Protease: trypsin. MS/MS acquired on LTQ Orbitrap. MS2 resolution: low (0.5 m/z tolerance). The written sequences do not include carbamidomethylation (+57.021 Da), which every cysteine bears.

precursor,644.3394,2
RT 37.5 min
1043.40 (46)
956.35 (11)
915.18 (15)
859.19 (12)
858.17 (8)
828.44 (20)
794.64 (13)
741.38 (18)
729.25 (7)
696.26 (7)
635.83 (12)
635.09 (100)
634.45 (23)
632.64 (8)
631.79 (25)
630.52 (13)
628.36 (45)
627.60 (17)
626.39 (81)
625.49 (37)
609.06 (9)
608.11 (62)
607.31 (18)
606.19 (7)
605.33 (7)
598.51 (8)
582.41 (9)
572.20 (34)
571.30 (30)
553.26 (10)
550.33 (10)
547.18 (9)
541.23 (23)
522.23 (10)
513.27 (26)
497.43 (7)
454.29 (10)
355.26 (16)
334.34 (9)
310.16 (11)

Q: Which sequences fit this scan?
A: LMSQSLSSVSSR(+6)
Probability correct: 99%
Not ruled out: -

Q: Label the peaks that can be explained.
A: {"y_3+ +SSR(+6)": 355.26, "y_4+ +V": 454.29, "y_5+ +S": 541.23, "y_6+ +S": 628.36, "y_7+ +L": 741.38, "y_8+ +S": 828.44, "y_9+ +Q": 956.35, "y_10+ +S": 1043.40, "y_10++": 522.23, "b_5+": 547.18, "b_7-H2O+": 729.25, "precursor-H2O++": 635.09}

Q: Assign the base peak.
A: That peak, m/z 635.09, is precursor-H2O++: the whole peptide after loss of water.

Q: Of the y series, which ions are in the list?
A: y3, y4, y5, y6, y7, y8, y9 and y10.

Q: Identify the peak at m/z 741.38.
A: Ion y_7+ is the peak at m/z 741.38: the last 7 residues (LSSVSSR), charge 1+.